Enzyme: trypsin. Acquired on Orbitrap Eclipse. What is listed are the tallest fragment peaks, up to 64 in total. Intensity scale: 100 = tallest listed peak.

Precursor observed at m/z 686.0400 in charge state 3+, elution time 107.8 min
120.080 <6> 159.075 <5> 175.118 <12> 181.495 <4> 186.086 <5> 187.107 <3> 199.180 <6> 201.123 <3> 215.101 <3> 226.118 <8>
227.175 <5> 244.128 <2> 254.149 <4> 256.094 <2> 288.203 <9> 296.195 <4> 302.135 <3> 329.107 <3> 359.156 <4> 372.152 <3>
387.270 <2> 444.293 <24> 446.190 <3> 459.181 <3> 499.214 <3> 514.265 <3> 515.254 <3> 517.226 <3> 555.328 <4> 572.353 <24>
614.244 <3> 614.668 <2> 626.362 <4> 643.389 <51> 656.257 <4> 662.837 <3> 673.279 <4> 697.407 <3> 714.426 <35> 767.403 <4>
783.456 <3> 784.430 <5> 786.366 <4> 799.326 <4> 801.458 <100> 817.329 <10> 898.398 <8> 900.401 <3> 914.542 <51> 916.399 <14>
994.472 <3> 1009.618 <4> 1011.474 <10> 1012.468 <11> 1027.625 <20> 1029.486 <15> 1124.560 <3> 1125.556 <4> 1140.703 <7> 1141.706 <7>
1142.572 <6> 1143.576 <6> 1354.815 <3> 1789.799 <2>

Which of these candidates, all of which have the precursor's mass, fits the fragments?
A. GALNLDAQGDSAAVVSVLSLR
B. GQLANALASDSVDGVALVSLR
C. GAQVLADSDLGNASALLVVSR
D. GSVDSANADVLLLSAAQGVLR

Candidate D.

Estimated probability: 99%
What each peak is: 175.118 is y1, 288.203 is y2, 387.270 is y3, 444.293 is y4, 572.353 is y5, 643.389 is y6, 714.426 is y7, 801.458 is y8, 914.542 is y9, 1027.625 is y10, 1140.703 is y11, 1354.815 is y13, 244.128 is b3, 359.156 is b4, 446.190 is b5, 517.226 is b6, 817.329 is b9, 916.399 is b10, 1029.486 is b11, 1142.572 is b12, 555.328 is y5-NH3, 626.362 is y6-NH3, 697.407 is y7-NH3, 783.456 is y8-H2O, 784.430 is y8-NH3, 1009.618 is y10-H2O, 226.118 is b3-H2O, 499.214 is b6-H2O, 614.244 is b7-NH3, 799.326 is b9-H2O, 898.398 is b10-H2O, 1011.474 is b11-H2O, 1012.468 is b11-NH3, 1124.560 is b12-H2O, 159.075 is int. SA, 186.086 is int. AN, 187.107 is int. SV, 199.180 is int. LL-CO, 201.123 is int. LS, 215.101 is int. VD, 227.175 is int. LL, 302.135 is int. SVD, 372.152 is int. ANAD, 1125.556 is b12-H2O isotope, 1141.706 is y11 isotope, 1143.576 is b12 isotope